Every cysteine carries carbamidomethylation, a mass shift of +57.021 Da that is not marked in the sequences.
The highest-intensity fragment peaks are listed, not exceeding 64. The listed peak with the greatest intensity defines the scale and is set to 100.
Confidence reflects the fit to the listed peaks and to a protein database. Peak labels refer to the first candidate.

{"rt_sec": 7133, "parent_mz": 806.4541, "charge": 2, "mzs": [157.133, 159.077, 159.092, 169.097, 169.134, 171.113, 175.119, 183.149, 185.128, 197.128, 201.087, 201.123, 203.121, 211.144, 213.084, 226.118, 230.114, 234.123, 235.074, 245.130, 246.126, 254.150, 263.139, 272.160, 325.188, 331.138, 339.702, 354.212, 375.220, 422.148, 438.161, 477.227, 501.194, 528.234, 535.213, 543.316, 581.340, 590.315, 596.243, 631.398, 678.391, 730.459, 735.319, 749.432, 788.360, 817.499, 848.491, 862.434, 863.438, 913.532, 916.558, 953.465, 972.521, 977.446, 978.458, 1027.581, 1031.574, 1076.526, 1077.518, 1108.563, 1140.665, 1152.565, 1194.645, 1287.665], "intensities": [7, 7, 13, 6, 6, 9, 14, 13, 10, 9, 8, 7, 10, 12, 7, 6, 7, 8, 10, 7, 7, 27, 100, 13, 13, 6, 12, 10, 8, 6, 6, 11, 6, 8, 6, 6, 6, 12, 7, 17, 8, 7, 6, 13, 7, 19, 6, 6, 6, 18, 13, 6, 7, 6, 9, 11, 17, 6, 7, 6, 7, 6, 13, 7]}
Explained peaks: {"477.23": "y5", "590.32": "y6", "913.53": "y9", "1027.58": "y10", "1140.67": "y11", "159.08": "b2", "272.16": "b3", "254.15": "b3-H2O", "325.19": "b4-H2O"}
Proposed sequence: ASLAEINPLILTGDGK
Conf.: probable, 90%
Molecular formula: C71H122N18O24 | Calculated mass: 1610.8879 Da | Intensity explained: 18% | Bond coverage: 7 of 15 | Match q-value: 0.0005 | Protein's organism: Cupriavidus metallidurans

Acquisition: Sample origin: Cupriavidus metallidurans CH34. Conditions of this sample: medium: Tris-buffered mineral salt medium with sodium gluconate. Protease for the digest: trypsin. Spectra from Orbitrap Exploris 480, fragmentation method HCD.